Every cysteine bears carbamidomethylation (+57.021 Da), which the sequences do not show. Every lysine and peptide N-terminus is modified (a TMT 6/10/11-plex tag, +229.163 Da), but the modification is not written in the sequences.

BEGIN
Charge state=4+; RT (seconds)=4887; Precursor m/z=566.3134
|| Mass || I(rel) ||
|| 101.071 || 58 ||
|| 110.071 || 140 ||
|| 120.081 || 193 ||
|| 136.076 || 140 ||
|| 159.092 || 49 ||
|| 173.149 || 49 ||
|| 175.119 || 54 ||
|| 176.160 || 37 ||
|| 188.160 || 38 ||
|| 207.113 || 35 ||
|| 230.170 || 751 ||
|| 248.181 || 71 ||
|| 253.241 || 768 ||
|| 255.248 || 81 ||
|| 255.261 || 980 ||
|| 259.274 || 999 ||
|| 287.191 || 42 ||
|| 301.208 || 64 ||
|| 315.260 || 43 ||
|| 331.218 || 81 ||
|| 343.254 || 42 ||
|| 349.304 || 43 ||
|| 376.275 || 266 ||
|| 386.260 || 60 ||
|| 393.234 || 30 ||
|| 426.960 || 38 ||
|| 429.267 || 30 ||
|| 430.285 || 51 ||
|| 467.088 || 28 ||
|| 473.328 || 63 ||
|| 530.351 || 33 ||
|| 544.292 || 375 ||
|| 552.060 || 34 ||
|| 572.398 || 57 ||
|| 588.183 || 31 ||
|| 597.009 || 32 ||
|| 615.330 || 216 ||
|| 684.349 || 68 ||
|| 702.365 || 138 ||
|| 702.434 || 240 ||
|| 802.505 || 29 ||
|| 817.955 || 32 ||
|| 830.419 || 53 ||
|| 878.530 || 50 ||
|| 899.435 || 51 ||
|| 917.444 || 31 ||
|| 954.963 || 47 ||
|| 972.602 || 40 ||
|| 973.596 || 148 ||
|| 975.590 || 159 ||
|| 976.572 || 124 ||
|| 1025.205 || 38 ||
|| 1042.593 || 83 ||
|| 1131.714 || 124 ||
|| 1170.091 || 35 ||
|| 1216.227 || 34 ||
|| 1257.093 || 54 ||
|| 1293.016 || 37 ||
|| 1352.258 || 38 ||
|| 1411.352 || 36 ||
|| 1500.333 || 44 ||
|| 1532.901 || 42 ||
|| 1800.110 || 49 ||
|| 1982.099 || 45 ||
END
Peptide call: AQDASQSFYSSQKK
Confidence: firm
Elemental formula: C91[13C]12H163N22[15N]3O31; Share of listed intensity explained: 31%
Assigned peaks: 101.071 [imm(Q)] | 120.081 [imm(F)] | 136.076 [imm(Y)] | 230.170 [intact tag] | 301.208 [b1] | 376.275 [y1] | 429.267 [b2] | 544.292 [b3] | 615.330 [b4] | 684.349 [b5-H2O] | 702.365 [b5] | 830.419 [b6] | 899.435 [b7-H2O] | 917.444 [b7]

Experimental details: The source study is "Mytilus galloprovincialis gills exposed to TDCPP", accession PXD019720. Origin (species): Mytilus galloprovincialis. The sample: run type: fraction series; material: gills; mixed conditions: control, solvent control (acetone) and TDCPP 10 µg/L at 7 and 28 days; extract: high pH reversed-phase peptide fraction; fraction: fraction 6. Proteins were cut into peptides with trypsin. Tandem mass spectra were obtained on LTQ Orbitrap Elite.